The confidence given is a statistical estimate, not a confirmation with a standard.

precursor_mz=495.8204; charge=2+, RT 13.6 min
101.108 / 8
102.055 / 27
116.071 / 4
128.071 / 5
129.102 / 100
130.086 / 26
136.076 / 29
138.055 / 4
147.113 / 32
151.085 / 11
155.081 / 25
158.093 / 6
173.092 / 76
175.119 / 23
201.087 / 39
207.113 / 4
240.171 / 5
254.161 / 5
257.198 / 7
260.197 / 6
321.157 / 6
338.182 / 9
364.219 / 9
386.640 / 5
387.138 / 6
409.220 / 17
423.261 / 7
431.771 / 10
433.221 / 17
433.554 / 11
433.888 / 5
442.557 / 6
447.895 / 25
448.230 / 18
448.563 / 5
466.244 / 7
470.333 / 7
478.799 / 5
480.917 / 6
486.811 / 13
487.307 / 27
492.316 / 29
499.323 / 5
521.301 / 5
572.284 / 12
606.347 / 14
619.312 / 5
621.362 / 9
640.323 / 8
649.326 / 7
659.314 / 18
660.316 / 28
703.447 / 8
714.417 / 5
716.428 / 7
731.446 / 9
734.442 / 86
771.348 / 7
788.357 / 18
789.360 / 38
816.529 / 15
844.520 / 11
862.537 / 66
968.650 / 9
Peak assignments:
147.11	y1 +K
260.20	y2 +I
470.33	y4 +PL
621.36	y5 +E(na)
734.44	y6 +L
862.54	y7 +K
431.77	y7^2+
257.20	b2 +KK
521.30	b4 +LE(na)
731.45	b6 +PL
844.52	b7 +I
129.10	y1-18
130.09	y1-17
716.43	y6-18
423.26	y7-17^2+
240.17	b2-17
714.42	b6-17
101.11	a1
703.45	a6
816.53	a7
486.81	p-18^2+
487.31	p-17^2+
Top candidate: KKLEPLIK + a sodium ion in place of a proton (+21.982 Da) (site open)
Posterior probability: 0.90
Next best: none

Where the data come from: Sampled organism(s): Salmo salar. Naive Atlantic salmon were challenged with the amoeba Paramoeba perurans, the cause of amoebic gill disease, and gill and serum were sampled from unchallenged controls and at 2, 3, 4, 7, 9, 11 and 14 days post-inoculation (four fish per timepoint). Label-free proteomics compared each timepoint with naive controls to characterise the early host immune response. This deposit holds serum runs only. Conditions of this sample: material: blood serum. Digestion enzyme: trypsin. The fragmentation method was HCD, and the measurements were made on Q Exactive.